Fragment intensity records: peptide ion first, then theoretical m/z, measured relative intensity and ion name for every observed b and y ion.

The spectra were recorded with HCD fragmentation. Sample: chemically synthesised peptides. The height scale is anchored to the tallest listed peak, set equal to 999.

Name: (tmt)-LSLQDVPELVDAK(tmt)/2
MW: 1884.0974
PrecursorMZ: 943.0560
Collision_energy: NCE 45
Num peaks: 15
343.25 589 b1
376.28 270 y1
430.29 719 b2
447.31 629 y2
543.37 250 b3
562.34 160 y3
661.41 70 y4
671.43 190 b4
774.49 50 y5
786.46 999 b5
885.52 80 b6
903.53 10 y6
982.58 20 b7
1000.59 70 y7
1111.62 20 b8

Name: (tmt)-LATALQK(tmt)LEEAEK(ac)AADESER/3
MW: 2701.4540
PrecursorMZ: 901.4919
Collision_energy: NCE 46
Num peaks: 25
175.12 909 y1
304.16 90 y2
343.25 829 b1
391.19 440 y3
414.29 549 b2
515.34 559 b3
520.24 999 y4
586.38 589 b4
592.89 190 b7^2
635.26 100 y5
649.43 100 b8^2
699.46 280 b5
706.30 110 y6
713.96 120 b9^2
777.34 130 y7
778.48 160 b10^2
814.00 80 b11^2
827.52 200 b6
878.52 80 b12^2
947.44 160 y8
1076.49 40 y9
1147.52 130 y10
1276.57 80 y11
1405.61 40 y12
1518.69 40 y13

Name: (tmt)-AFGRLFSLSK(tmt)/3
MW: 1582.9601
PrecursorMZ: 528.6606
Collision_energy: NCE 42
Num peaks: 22
301.21 390 b1
331.20 569 b4^2
376.28 410 y1
387.74 40 b5^2
448.28 230 b2
461.28 50 b6^2
463.31 999 y2
504.80 100 b7^2
505.30 210 b3
540.34 20 y7^2
561.34 50 b8^2
568.85 40 y8^2
576.39 290 y3
604.85 60 b9^2
642.39 100 y9^2
661.40 20 b4
663.42 420 y4
810.49 170 y5
921.55 10 b6
923.58 90 y6
1008.58 10 b7
1121.67 10 b8

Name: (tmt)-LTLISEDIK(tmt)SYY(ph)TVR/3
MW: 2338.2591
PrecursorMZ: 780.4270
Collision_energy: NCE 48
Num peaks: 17
175.12 999 y1
274.19 180 y2
343.25 849 b1
375.24 100 y3
444.30 919 b2
557.39 709 b3
613.31 20 y7^2
618.26 50 y4
669.85 40 y8^2
670.47 240 b4
736.46 50 b9^2
757.50 90 b5
781.33 60 y5
868.36 120 y6
886.54 30 b6
1001.57 200 b7
1114.66 20 b8

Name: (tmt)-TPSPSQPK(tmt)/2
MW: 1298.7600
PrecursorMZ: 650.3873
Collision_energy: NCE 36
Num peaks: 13
331.22 999 b1
376.28 40 y1
393.24 150 y5^2
473.33 929 y2
485.28 120 y7^2
515.30 170 b3
601.39 40 y3
688.42 50 y4
699.39 30 b5
785.47 470 y5
827.45 210 b6
872.50 110 y6
969.56 979 y7

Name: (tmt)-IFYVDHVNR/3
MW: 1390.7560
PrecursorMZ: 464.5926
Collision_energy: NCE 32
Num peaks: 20
175.12 180 y1
263.15 589 y4^2
289.16 270 y2
320.66 210 y5^2
343.25 330 b1
370.20 80 y6^2
388.23 639 y3
451.73 30 y7^2
490.32 999 b2
502.77 130 b6^2
525.29 699 y4
552.31 30 b7^2
609.33 20 b8^2
640.32 719 y5
653.39 949 b3
739.38 170 y6
752.45 140 b4
867.48 609 b5
902.45 50 y7
1049.52 30 y8

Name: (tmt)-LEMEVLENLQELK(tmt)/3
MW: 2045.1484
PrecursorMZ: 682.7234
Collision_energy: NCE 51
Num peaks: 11
343.25 180 b1
376.28 340 y1
472.30 509 b2
489.36 220 y2
603.34 350 b3
618.40 110 y3
732.38 999 b4
746.46 40 y4
831.45 270 b5
944.53 50 b6
1073.58 20 b7

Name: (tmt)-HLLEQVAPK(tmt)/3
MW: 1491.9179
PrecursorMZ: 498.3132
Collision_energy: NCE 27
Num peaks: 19
237.17 250 y2^2
272.69 70 y3^2
297.20 30 b3^2
361.72 100 b4^2
367.23 30 b1
376.28 110 y1
425.75 989 b5^2
473.33 999 y2
475.29 390 b6^2
480.31 70 b2
510.81 90 b7^2
544.37 330 y3
593.40 100 b3
643.43 80 y4
722.44 130 b4
771.49 10 y5
850.50 150 b5
949.57 50 b6
1020.60 40 b7

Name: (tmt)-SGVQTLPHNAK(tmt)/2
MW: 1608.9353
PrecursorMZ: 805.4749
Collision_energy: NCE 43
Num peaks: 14
317.20 260 b1
374.22 519 b2
376.28 440 y1
447.31 400 y2
473.29 529 b3
561.36 579 y3
601.35 849 b4
698.41 320 y4
702.40 909 b5
795.47 999 y5
815.48 470 b6
908.55 60 y6
1009.60 70 y7
1049.59 80 b8